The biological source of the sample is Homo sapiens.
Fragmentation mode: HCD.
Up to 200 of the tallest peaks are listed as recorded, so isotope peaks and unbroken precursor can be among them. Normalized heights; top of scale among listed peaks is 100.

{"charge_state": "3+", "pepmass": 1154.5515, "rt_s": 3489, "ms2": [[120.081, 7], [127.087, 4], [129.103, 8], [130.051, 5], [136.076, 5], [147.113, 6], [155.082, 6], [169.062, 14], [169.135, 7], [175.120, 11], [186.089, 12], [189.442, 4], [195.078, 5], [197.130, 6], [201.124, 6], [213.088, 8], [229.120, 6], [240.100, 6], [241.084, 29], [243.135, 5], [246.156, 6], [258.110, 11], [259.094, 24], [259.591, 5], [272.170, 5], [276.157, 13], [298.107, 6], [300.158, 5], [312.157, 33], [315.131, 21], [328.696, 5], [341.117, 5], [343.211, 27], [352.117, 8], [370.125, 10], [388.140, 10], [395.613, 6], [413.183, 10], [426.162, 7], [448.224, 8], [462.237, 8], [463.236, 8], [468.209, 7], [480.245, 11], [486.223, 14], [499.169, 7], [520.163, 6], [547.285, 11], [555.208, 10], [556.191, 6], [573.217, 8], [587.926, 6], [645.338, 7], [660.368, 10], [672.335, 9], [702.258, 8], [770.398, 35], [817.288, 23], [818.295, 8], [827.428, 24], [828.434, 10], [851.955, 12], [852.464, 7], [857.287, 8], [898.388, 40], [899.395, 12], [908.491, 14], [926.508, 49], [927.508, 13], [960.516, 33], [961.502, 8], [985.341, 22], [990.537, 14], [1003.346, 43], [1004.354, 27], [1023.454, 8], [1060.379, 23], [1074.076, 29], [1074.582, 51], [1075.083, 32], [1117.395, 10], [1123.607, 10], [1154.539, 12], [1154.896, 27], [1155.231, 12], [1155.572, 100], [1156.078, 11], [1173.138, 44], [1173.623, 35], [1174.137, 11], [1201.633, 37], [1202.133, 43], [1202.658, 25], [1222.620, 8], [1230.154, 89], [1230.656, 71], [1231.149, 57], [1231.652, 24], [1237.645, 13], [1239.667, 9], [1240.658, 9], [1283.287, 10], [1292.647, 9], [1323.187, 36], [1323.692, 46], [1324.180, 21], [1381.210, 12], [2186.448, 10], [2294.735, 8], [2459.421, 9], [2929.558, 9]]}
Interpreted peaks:
mz,ion
147.113,y1
276.157,y2
547.285,y4
660.368,y5
960.516,y8
851.955,y15(2+)
908.491,y16(2+)
1074.076,y19(2+)
1173.138,y21(2+)
1201.633,y22(2+)
1230.154,y23(2+)
1323.187,y25(2+)
186.089,b2
315.131,b3
573.217,b5
702.258,b6
817.288,b7
1003.346,b9
1060.379,b10
1117.395,b11
129.103,y1-H2O
169.062,b2-NH3
298.107,b3-NH3
426.162,b4-H2O
555.208,b5-H2O
556.191,b5-NH3
857.287,b8-NH3
985.341,b9-H2O
127.087,internal-GP-CO
155.082,internal-GP
201.124,internal-LS
240.100,internal-QE-H2O
241.084,internal-EE-H2O
243.135,internal-EL
258.110,internal-QE
259.094,internal-EE
136.076,Y immonium
818.295,b7 13C
852.464,y15(2+) 13C
1004.354,b9 13C
1074.582,y19(2+) 13C
1075.083,y19(2+) 13C2
1202.133,y22(2+) 13C
1230.656,y23(2+) 13C
1231.149,y23(2+) 13C2
1231.652,y23(2+) 13C3
1323.692,y25(2+) 13C
Plausible peptides:
1. GQEEEEDGEGGPTPAYLSQATELITQALRDEK	99%
Monoisotopic mass: 3460.6118 Da
Explained intensity: 54%
Source protein: Sorting nexin-15 (SNX15, Q9NRS6)
Residues: 253-284
Precursor neutral mass: 3460.633 Da
Residues whose order the peaks leave open: G1-Q2, G8-E9, P12-T13, P14-Y16, S18-I24, T25-A27, R29-D30